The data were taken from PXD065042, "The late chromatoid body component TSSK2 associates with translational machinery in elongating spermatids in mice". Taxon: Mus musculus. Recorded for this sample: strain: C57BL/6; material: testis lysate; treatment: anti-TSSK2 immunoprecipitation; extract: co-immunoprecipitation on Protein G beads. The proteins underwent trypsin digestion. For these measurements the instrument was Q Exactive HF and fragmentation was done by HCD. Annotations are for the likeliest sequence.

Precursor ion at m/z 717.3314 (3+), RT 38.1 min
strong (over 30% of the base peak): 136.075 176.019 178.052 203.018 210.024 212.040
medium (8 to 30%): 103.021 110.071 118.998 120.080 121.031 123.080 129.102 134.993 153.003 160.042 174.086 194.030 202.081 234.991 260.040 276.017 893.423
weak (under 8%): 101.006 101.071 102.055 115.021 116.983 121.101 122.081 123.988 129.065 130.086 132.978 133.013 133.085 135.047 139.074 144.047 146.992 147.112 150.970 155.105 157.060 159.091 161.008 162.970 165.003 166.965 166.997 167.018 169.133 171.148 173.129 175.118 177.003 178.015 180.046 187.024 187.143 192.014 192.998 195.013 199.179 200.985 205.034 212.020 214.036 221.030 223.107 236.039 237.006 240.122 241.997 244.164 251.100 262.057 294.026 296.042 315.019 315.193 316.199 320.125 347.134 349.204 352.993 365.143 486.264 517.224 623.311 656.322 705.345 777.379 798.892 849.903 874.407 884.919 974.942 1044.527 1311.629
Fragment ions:
- 147.112: y1
- 349.204: y3
- 486.264: y4
- 623.311: y5
- 874.407: y7
- 1044.527: y9
- 705.345: y12++
- 849.903: y15++
- 893.423: y16++
- 974.942: y17++
- 202.081: b2
- 365.143: b3
- 129.102: y1-H2O
- 130.086: y1-NH3
- 884.919: y16-NH3++
- 347.134: b3-H2O
- 174.086: a2
- 102.055: immonium E
- 110.071: immonium H
- 136.075: immonium Y
Best match: NSYSCSVVHEGLHNHHTTK - 90%
Modifications: none; Elemental formula: C90H136N30O30S; Calculated mass: 2148.9759 Da; Precursor mass error: -1.7 ppm; Share of listed intensity explained: 18%; Cleavages seen: 10 of 18; Precursor neutral mass: 2148.972 Da